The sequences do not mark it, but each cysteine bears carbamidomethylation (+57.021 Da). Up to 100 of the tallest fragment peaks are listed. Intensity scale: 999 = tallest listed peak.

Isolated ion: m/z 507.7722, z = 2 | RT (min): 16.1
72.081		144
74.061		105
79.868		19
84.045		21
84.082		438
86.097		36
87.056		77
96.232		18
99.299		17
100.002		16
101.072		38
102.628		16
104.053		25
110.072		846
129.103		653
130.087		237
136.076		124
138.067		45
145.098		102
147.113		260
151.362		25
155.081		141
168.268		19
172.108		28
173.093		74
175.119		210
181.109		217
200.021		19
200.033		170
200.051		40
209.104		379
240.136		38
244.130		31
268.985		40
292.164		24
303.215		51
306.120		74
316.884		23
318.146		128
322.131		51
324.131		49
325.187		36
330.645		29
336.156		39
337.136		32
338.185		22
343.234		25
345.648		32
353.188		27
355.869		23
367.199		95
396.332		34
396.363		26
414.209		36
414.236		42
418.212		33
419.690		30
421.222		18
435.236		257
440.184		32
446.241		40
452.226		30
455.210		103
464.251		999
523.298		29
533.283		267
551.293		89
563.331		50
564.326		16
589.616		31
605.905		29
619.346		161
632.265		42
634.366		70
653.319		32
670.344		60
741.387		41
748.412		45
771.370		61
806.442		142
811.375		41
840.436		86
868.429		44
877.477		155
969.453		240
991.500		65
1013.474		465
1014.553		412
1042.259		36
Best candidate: HADKVPGYK
Reliability: confident, 99%
Modified residues: none; Chemical formula: C46H71N13O13; Precursor error: +0.4 ppm; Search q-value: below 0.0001
Peak labels:
| m/z | ion |
|---|---|
| 72.08 | imm. V |
| 84.08 | imm. K-NH3 |
| 110.07 | imm. H |
| 129.10 | y1-H2O+ |
| 130.09 | y1-NH3+ |
| 136.08 | imm. Y |
| 147.11 | y1+ |
| 155.08 | int. PG |
| 181.11 | a2+ |
| 209.10 | b2+ |
| 244.13 | int. DK |
| 292.16 | y2-H2O+ |
| 306.12 | b3-H2O+ |
| 318.15 | int. PGY |
| 324.13 | b3+ |
| 353.19 | b7++ |
| 367.20 | y3+ |
| 414.24 | int. ADKV |
| 446.24 | y4-H2O+ |
| 452.23 | b4+ |
| 464.25 | y4+ |
| 523.30 | a5+ |
| 533.28 | b5-H2O+ |
| 551.29 | b5+ |
| 806.44 | y7+ |
| 840.44 | a8+ |
| 868.43 | b8+ |
| 877.48 | y8+ |
Likely also present: GRAEVNGSNAKPYR, charge 3, m/z 506.93; its peaks: y1+ 175.12, y2+ 338.19, b4+ 414.21, y3+ 435.24, y4+ 563.33, y5+ 634.37, y6+ 748.41, b8+ 771.37

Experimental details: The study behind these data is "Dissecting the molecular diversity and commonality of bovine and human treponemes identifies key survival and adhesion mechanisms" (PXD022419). Recorded for this sample: organism: Treponema phagedenis; material: cell pellet. The peptides result from digestion with trypsin. The instrument used was Q Exactive.